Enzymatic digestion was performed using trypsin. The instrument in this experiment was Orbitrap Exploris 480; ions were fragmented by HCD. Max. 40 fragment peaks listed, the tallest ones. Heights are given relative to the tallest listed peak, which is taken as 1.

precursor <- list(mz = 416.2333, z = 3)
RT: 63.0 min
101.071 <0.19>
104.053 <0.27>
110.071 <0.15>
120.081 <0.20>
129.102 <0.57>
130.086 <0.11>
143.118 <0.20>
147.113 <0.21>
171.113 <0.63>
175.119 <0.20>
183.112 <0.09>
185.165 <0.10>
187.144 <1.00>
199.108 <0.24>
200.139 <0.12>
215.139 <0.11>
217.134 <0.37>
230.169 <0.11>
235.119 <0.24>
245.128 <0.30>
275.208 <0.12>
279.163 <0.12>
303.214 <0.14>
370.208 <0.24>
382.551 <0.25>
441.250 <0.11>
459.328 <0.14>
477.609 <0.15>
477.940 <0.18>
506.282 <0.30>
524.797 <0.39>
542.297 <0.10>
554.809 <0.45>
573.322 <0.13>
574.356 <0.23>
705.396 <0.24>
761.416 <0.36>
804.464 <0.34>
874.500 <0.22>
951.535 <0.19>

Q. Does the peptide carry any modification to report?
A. No modification to report.

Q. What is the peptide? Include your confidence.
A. TPPFVMDALKK, probability 99%

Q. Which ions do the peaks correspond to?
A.
104.053,immonium M
120.081,immonium F
129.102,y1-H2O
130.086,y1-NH3
147.113,y1
171.113,a2
199.108,b2
230.169,y4++
275.208,y2
382.551,y10+++
441.250,internal PPFV
459.328,y4
524.797,y9++
542.297,b5
573.322,y10++
574.356,y5
705.396,y6
804.464,y7
951.535,y8